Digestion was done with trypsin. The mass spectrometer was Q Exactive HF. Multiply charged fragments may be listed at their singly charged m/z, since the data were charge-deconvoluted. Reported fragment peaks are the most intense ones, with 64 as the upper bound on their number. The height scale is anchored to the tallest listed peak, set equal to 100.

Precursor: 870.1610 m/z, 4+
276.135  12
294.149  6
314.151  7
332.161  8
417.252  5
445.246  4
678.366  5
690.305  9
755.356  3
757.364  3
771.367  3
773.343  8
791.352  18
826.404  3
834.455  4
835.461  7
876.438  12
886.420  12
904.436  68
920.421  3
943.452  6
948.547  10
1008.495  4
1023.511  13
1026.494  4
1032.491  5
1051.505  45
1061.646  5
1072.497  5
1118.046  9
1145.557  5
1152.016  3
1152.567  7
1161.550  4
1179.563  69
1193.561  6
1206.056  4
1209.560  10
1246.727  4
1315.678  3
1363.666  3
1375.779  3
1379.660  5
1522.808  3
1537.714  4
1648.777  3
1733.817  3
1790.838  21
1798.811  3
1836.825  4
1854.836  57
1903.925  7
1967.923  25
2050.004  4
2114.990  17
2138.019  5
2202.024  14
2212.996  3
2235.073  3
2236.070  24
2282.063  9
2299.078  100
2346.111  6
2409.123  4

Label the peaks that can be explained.
276.135: FQ internal
294.149: y2
314.151: PSF-H2O internal
332.161: PSF internal
445.246: PSFI internal
690.305: b5
771.367: y6
773.343: b6-H2O
791.352: b6
876.438: a7
886.420: b7-H2O
904.436: b7
943.452: y8
1008.495: y9-CH4SO
1023.511: a8
1051.505: b8
1072.497: y9
1145.557: y10-CH4SO
1161.550: b9-H2O
1179.563: b9
1209.560: y10
1379.660: y12
1648.777: y15-H2O
1733.817: y16-CH4SO
1790.838: y17-CH4SO
1836.825: y17-H2O
1854.836: y17
1903.925: y18-CH4SO
1967.923: y18
2114.990: y19
2138.019: y20-CH4SO
2202.024: y20
2235.073: y21-CH4SO
2282.063: y21-NH3
2299.078: y21
2409.123: y22-H2O

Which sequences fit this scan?
#1 FRC[+57.0215]PETLFQPSFIGMESAGIHETAYNSIM[+15.9949]K 85%
#2 FRC[+57.0215]PETLFQPSFIGMESAGIHETTYNGIM[+15.9949]K 10%
The fragments do not clearly separate these candidates.

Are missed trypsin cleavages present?
The missed-cleavage count is 1, with no cut after R2.

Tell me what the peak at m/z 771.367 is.
At m/z 771.367: y6, corresponding to the last 6 residues (YNSIMK), charge 1+.

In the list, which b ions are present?
b5, b6, b7, b8 and b9.